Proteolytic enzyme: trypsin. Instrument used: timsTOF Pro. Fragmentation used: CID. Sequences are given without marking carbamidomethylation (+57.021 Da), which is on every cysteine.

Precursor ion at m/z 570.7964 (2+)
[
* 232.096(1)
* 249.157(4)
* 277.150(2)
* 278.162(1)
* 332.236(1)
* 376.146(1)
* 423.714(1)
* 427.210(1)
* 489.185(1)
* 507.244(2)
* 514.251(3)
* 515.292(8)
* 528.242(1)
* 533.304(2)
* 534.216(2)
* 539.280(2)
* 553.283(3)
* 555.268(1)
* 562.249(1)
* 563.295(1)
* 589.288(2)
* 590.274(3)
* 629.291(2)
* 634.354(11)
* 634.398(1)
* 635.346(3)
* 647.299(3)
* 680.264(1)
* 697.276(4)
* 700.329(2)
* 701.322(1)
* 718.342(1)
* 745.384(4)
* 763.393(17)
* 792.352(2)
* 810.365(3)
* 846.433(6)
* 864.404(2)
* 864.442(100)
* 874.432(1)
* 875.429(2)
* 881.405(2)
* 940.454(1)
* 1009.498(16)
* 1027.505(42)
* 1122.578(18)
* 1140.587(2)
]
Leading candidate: IYTETW(+15.99)LAK [very likely, 90%]
PTMs: oxidation on W6; Formula: C54H81N11O16; Calculated monoisotopic mass: 1139.5863 Da; Explained intensity: 78%; Bond coverage: 6 of 8; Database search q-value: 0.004; Observed mass: 1139.578 Da; Order not shown by the fragments: L7-K9
Ion assignments:
864.442 y7
1027.505 y8
763.393 y6
1009.498 y8-H2O
634.354 y5
515.292 y4-H2O
846.433 y7-H2O
745.384 y6-H2O
249.157 a2
514.251 y8(2+)
590.274 b5-H2O
810.365 b6
792.352 b6-H2O
534.216 int(TETW(+15.99))
277.150 b2
533.304 y4
1140.587 prec
507.244 b4
423.714 y7-H2O(2+)